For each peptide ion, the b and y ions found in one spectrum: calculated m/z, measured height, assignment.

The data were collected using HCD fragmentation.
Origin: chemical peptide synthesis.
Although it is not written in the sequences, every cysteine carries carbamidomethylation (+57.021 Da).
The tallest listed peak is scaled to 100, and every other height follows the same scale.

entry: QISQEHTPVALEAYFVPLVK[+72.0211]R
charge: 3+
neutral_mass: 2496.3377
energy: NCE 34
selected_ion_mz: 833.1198
msms:
- productMz: 175.119
  h: 16
  ion: "y1"
- productMz: 242.150
  h: 8
  ion: "b2"
- productMz: 329.182
  h: 3
  ion: "b3"
- productMz: 342.724
  h: 10
  ion: "y5^2"
- productMz: 375.235
  h: 3
  ion: "y2"
- productMz: 474.303
  h: 4
  ion: "y3"
- productMz: 510.759
  h: 5
  ion: "b9^2"
- productMz: 546.278
  h: 8
  ion: "b10^2"
- productMz: 587.388
  h: 6
  ion: "y4"
- productMz: 602.820
  h: 5
  ion: "b11^2"
- productMz: 667.341
  h: 10
  ion: "b12^2"
- productMz: 684.440
  h: 100
  ion: "y5"
- productMz: 702.859
  h: 7
  ion: "b13^2"
- productMz: 723.342
  h: 1
  ion: "b6"
- productMz: 783.509
  h: 29
  ion: "y6"
- productMz: 824.390
  h: 9
  ion: "b7"
- productMz: 930.577
  h: 41
  ion: "y7"
- productMz: 1020.511
  h: 4
  ion: "b9"
- productMz: 1091.548
  h: 9
  ion: "b10"
- productMz: 1093.641
  h: 21
  ion: "y8"
- productMz: 1164.678
  h: 14
  ion: "y9"
- productMz: 1204.632
  h: 4
  ion: "b11"
- productMz: 1293.720
  h: 6
  ion: "y10"
- productMz: 1333.675
  h: 2
  ion: "b12"
- productMz: 1404.712
  h: 5
  ion: "b13"
- productMz: 1673.963
  h: 1
  ion: "y14"

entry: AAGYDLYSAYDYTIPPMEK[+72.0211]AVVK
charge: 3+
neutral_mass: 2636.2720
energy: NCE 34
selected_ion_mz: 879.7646
msms:
- productMz: 143.081
  h: 4
  ion: "b2"
- productMz: 147.113
  h: 16
  ion: "y1"
- productMz: 173.128
  h: 6
  ion: "y3^2"
- productMz: 200.103
  h: 4
  ion: "b3"
- productMz: 246.181
  h: 8
  ion: "y2"
- productMz: 345.250
  h: 3
  ion: "y3"
- productMz: 363.166
  h: 3
  ion: "b4"
- productMz: 416.287
  h: 3
  ion: "y4"
- productMz: 478.193
  h: 5
  ion: "b5"
- productMz: 487.273
  h: 19
  ion: "y8^2"
- productMz: 535.799
  h: 87
  ion: "y9^2"
- productMz: 591.277
  h: 8
  ion: "b6"
- productMz: 616.403
  h: 5
  ion: "y5"
- productMz: 745.445
  h: 8
  ion: "y6"
- productMz: 754.341
  h: 8
  ion: "b7"
- productMz: 841.373
  h: 4
  ion: "b8"
- productMz: 876.486
  h: 7
  ion: "y7"
- productMz: 912.410
  h: 6
  ion: "b9"
- productMz: 973.539
  h: 28
  ion: "y8"
- productMz: 1070.591
  h: 100
  ion: "y9"
- productMz: 1075.473
  h: 4
  ion: "b10"
- productMz: 1183.676
  h: 3
  ion: "y10"
- productMz: 1190.500
  h: 7
  ion: "b11"

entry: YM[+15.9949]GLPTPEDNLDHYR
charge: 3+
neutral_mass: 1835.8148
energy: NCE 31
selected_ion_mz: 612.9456
msms:
- productMz: 175.119
  h: 9
  ion: "y1"
- productMz: 238.124
  h: 1
  ion: "y3^2"
- productMz: 295.638
  h: 2
  ion: "y4^2"
- productMz: 311.106
  h: 24
  ion: "b2"
- productMz: 338.182
  h: 8
  ion: "y2"
- productMz: 352.180
  h: 2
  ion: "y5^2"
- productMz: 368.127
  h: 49
  ion: "b3"
- productMz: 409.201
  h: 1
  ion: "y6^2"
- productMz: 466.715
  h: 3
  ion: "y7^2"
- productMz: 475.241
  h: 26
  ion: "y3"
- productMz: 481.212
  h: 10
  ion: "b4"
- productMz: 531.236
  h: 4
  ion: "y8^2"
- productMz: 578.264
  h: 1
  ion: "b5"
- productMz: 579.762
  h: 100
  ion: "y9^2"
- productMz: 590.268
  h: 11
  ion: "y4"
- productMz: 630.286
  h: 11
  ion: "y10^2"
- productMz: 678.813
  h: 25
  ion: "y11^2"
- productMz: 679.312
  h: 31
  ion: "b6"
- productMz: 703.352
  h: 4
  ion: "y5"
- productMz: 735.355
  h: 2
  ion: "y12^2"
- productMz: 750.327
  h: 1
  ion: "b13^2"
- productMz: 763.865
  h: 2
  ion: "y13^2"
- productMz: 817.395
  h: 12
  ion: "y6"
- productMz: 905.407
  h: 1
  ion: "b8"
- productMz: 932.422
  h: 15
  ion: "y7"
- productMz: 1061.465
  h: 5
  ion: "y8"
- productMz: 1158.517
  h: 44
  ion: "y9"
- productMz: 1259.565
  h: 4
  ion: "y10"
- productMz: 1356.618
  h: 8
  ion: "y11"

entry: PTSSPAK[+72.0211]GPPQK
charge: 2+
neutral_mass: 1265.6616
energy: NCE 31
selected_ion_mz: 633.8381
msms:
- productMz: 147.113
  h: 24
  ion: "y1"
- productMz: 199.108
  h: 74
  ion: "b2"
- productMz: 275.171
  h: 1
  ion: "y2"
- productMz: 371.193
  h: 1
  ion: "b7^2"
- productMz: 372.224
  h: 17
  ion: "y3"
- productMz: 373.172
  h: 31
  ion: "b4"
- productMz: 447.756
  h: 18
  ion: "y8^2"
- productMz: 448.230
  h: 3
  ion: "b9^2"
- productMz: 469.277
  h: 43
  ion: "y4"
- productMz: 491.272
  h: 20
  ion: "y9^2"
- productMz: 526.298
  h: 49
  ion: "y5"
- productMz: 534.788
  h: 1
  ion: "y10^2"
- productMz: 541.262
  h: 1
  ion: "b6"
- productMz: 585.312
  h: 3
  ion: "y11^2"
- productMz: 726.414
  h: 26
  ion: "y6"
- productMz: 741.378
  h: 11
  ion: "b7"
- productMz: 797.452
  h: 20
  ion: "y7"
- productMz: 798.399
  h: 2
  ion: "b8"
- productMz: 894.504
  h: 100
  ion: "y8"
- productMz: 895.452
  h: 1
  ion: "b9"
- productMz: 981.536
  h: 25
  ion: "y9"
- productMz: 1068.568
  h: 65
  ion: "y10"
- productMz: 1169.616
  h: 43
  ion: "y11"

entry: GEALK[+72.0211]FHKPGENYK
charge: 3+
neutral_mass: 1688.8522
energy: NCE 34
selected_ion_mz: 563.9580
msms:
- productMz: 147.113
  h: 15
  ion: "y1"
- productMz: 187.071
  h: 75
  ion: "b2"
- productMz: 258.108
  h: 29
  ion: "b3"
- productMz: 310.176
  h: 8
  ion: "y2"
- productMz: 354.172
  h: 8
  ion: "y6^2"
- productMz: 418.219
  h: 5
  ion: "y7^2"
- productMz: 424.219
  h: 9
  ion: "y3"
- productMz: 486.749
  h: 10
  ion: "y8^2"
- productMz: 553.262
  h: 2
  ion: "y4"
- productMz: 560.283
  h: 17
  ion: "y9^2"
- productMz: 610.283
  h: 8
  ion: "y5"
- productMz: 660.341
  h: 58
  ion: "y10^2"
- productMz: 707.336
  h: 100
  ion: "y6"
- productMz: 716.883
  h: 28
  ion: "y11^2"
- productMz: 752.401
  h: 65
  ion: "y12^2"
- productMz: 835.431
  h: 33
  ion: "y7"
- productMz: 972.490
  h: 19
  ion: "y8"
- productMz: 1080.584
  h: 4
  ion: "b9"
- productMz: 1119.558
  h: 18
  ion: "y9"
- productMz: 1319.674
  h: 3
  ion: "y10"

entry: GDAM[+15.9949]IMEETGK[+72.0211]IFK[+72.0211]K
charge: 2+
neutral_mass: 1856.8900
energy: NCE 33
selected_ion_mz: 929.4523
msms:
- productMz: 147.113
  h: 22
  ion: "y1"
- productMz: 173.056
  h: 8
  ion: "b2"
- productMz: 244.093
  h: 100
  ion: "b3"
- productMz: 347.229
  h: 64
  ion: "y2"
- productMz: 391.128
  h: 99
  ion: "b4"
- productMz: 494.297
  h: 93
  ion: "y3"
- productMz: 504.212
  h: 29
  ion: "b5"
- productMz: 607.381
  h: 42
  ion: "y4"
- productMz: 635.253
  h: 8
  ion: "b6"
- productMz: 764.295
  h: 4
  ion: "b7"
- productMz: 807.497
  h: 10
  ion: "y5"
- productMz: 864.519
  h: 41
  ion: "y6"
- productMz: 965.567
  h: 49
  ion: "y7"
- productMz: 1094.609
  h: 41
  ion: "y8"
- productMz: 1223.652
  h: 67
  ion: "y9"
- productMz: 1354.692
  h: 80
  ion: "y10"
- productMz: 1467.776
  h: 27
  ion: "y11"

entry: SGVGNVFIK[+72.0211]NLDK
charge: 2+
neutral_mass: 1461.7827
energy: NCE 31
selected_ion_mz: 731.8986
msms:
- productMz: 145.061
  h: 9
  ion: "b2"
- productMz: 147.113
  h: 18
  ion: "y1"
- productMz: 244.129
  h: 17
  ion: "b3"
- productMz: 262.140
  h: 17
  ion: "y2"
- productMz: 301.151
  h: 13
  ion: "b4"
- productMz: 375.224
  h: 7
  ion: "y3"
- productMz: 415.194
  h: 12
  ion: "b5"
- productMz: 475.271
  h: 1
  ion: "y7^2"
- productMz: 489.267
  h: 30
  ion: "y4"
- productMz: 514.262
  h: 16
  ion: "b6"
- productMz: 524.805
  h: 1
  ion: "y8^2"
- productMz: 659.872
  h: 1
  ion: "y11^2"
- productMz: 661.330
  h: 1
  ion: "b7"
- productMz: 689.383
  h: 51
  ion: "y5"
- productMz: 774.414
  h: 1
  ion: "b8"
- productMz: 802.467
  h: 34
  ion: "y6"
- productMz: 949.535
  h: 100
  ion: "y7"
- productMz: 974.531
  h: 3
  ion: "b9"
- productMz: 1048.604
  h: 18
  ion: "y8"
- productMz: 1088.573
  h: 2
  ion: "b10"
- productMz: 1162.647
  h: 15
  ion: "y9"
- productMz: 1219.668
  h: 35
  ion: "y10"

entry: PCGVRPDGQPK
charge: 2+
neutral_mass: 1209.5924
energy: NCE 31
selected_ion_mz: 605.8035
msms:
- productMz: 147.113
  h: 20
  ion: "y1"
- productMz: 244.166
  h: 100
  ion: "y2"
- productMz: 258.091
  h: 14
  ion: "b2"
- productMz: 315.112
  h: 1
  ion: "b3"
- productMz: 414.181
  h: 4
  ion: "b4"
- productMz: 429.246
  h: 17
  ion: "y4"
- productMz: 448.751
  h: 1
  ion: "y8^2"
- productMz: 484.224
  h: 11
  ion: "b9^2"
- productMz: 532.751
  h: 4
  ion: "b10^2"
- productMz: 557.277
  h: 9
  ion: "y10^2"
- productMz: 570.282
  h: 4
  ion: "b5"
- productMz: 641.325
  h: 2
  ion: "y6"
- productMz: 782.361
  h: 25
  ion: "b7"
- productMz: 797.426
  h: 1
  ion: "y7"
- productMz: 839.383
  h: 4
  ion: "b8"
- productMz: 896.495
  h: 1
  ion: "y8"
- productMz: 953.516
  h: 12
  ion: "y9"
- productMz: 967.441
  h: 66
  ion: "b9"
- productMz: 1064.494
  h: 1
  ion: "b10"
- productMz: 1113.547
  h: 8
  ion: "y10"

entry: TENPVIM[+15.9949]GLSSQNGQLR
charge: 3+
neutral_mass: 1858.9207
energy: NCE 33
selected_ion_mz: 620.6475
msms:
- productMz: 175.119
  h: 30
  ion: "y1"
- productMz: 231.098
  h: 99
  ion: "b2"
- productMz: 288.203
  h: 9
  ion: "y2"
- productMz: 345.140
  h: 14
  ion: "b3"
- productMz: 416.262
  h: 5
  ion: "y3"
- productMz: 473.283
  h: 25
  ion: "y4"
- productMz: 587.326
  h: 34
  ion: "y5"
- productMz: 715.385
  h: 15
  ion: "y6"
- productMz: 802.417
  h: 19
  ion: "y7"
- productMz: 889.449
  h: 100
  ion: "y8"
- productMz: 1002.533
  h: 10
  ion: "y9"
- productMz: 1059.554
  h: 37
  ion: "y10"

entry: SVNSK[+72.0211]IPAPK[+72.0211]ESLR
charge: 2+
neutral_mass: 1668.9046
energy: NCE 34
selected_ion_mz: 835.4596
msms:
- productMz: 175.119
  h: 8
  ion: "y1"
- productMz: 187.108
  h: 4
  ion: "b2"
- productMz: 288.203
  h: 1
  ion: "y2"
- productMz: 301.151
  h: 6
  ion: "b3"
- productMz: 375.235
  h: 2
  ion: "y3"
- productMz: 388.183
  h: 4
  ion: "b4"
- productMz: 485.272
  h: 2
  ion: "y8^2"
- productMz: 588.299
  h: 4
  ion: "b5"
- productMz: 701.383
  h: 1
  ion: "b6"
- productMz: 801.446
  h: 7
  ion: "y6"
- productMz: 872.484
  h: 2
  ion: "y7"
- productMz: 969.536
  h: 100
  ion: "y8"
- productMz: 1082.620
  h: 17
  ion: "y9"
- productMz: 1282.737
  h: 3
  ion: "y10"
- productMz: 1369.769
  h: 3
  ion: "y11"
- productMz: 1483.812
  h: 1
  ion: "y12"

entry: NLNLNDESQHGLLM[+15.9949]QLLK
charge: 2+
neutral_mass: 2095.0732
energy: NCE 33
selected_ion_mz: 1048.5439
msms:
- productMz: 147.113
  h: 28
  ion: "y1"
- productMz: 228.134
  h: 100
  ion: "b2"
- productMz: 260.197
  h: 18
  ion: "y2"
- productMz: 342.177
  h: 42
  ion: "b3"
- productMz: 455.261
  h: 23
  ion: "b4"
- productMz: 648.375
  h: 17
  ion: "y5"
- productMz: 764.395
  h: 18
  ion: "y13^2"
- productMz: 931.565
  h: 21
  ion: "y8"
- productMz: 991.522
  h: 21
  ion: "y17^2"
- productMz: 1165.523
  h: 15
  ion: "b10"
- productMz: 1335.629
  h: 17
  ion: "b12"

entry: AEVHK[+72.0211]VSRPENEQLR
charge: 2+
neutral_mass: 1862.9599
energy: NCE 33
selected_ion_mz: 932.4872
msms:
- productMz: 175.119
  h: 100
  ion: "y1"
- productMz: 201.087
  h: 18
  ion: "b2"
- productMz: 288.203
  h: 12
  ion: "y2"
- productMz: 416.262
  h: 32
  ion: "y3"
- productMz: 437.214
  h: 41
  ion: "b4"
- productMz: 637.330
  h: 58
  ion: "b5"
- productMz: 659.347
  h: 43
  ion: "y5"
- productMz: 660.339
  h: 11
  ion: "b11^2"
- productMz: 724.860
  h: 11
  ion: "b12^2"
- productMz: 736.399
  h: 25
  ion: "b6"
- productMz: 782.913
  h: 19
  ion: "y12^2"
- productMz: 788.390
  h: 56
  ion: "y6"
- productMz: 788.889
  h: 22
  ion: "b13^2"
- productMz: 823.431
  h: 7
  ion: "b7"
- productMz: 832.447
  h: 80
  ion: "y13^2"
- productMz: 845.431
  h: 13
  ion: "b14^2"
- productMz: 885.442
  h: 69
  ion: "y7"
- productMz: 979.532
  h: 31
  ion: "b8"
- productMz: 1205.627
  h: 21
  ion: "b10"
- productMz: 1319.670
  h: 6
  ion: "b11"
- productMz: 1448.713
  h: 26
  ion: "b12"
- productMz: 1576.771
  h: 8
  ion: "b13"
- productMz: 1689.855
  h: 10
  ion: "b14"

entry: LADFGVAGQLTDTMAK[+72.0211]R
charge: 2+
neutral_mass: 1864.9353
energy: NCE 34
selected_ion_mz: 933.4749
msms:
- productMz: 175.119
  h: 16
  ion: "y1"
- productMz: 185.128
  h: 9
  ion: "b2"
- productMz: 300.155
  h: 26
  ion: "b3"
- productMz: 375.235
  h: 4
  ion: "y2"
- productMz: 446.272
  h: 6
  ion: "y3"
- productMz: 447.224
  h: 1
  ion: "b4"
- productMz: 504.245
  h: 11
  ion: "b5"
- productMz: 577.313
  h: 6
  ion: "y4"
- productMz: 603.314
  h: 6
  ion: "b6"
- productMz: 674.351
  h: 4
  ion: "b7"
- productMz: 678.360
  h: 37
  ion: "y5"
- productMz: 793.387
  h: 13
  ion: "y6"
- productMz: 859.431
  h: 2
  ion: "b9"
- productMz: 894.435
  h: 31
  ion: "y7"
- productMz: 972.515
  h: 1
  ion: "b10"
- productMz: 1007.519
  h: 30
  ion: "y8"
- productMz: 1135.578
  h: 14
  ion: "y9"
- productMz: 1192.599
  h: 77
  ion: "y10"
- productMz: 1263.636
  h: 100
  ion: "y11"
- productMz: 1362.705
  h: 15
  ion: "y12"
- productMz: 1419.726
  h: 29
  ion: "y13"
- productMz: 1566.794
  h: 4
  ion: "y14"
- productMz: 1681.821
  h: 3
  ion: "y15"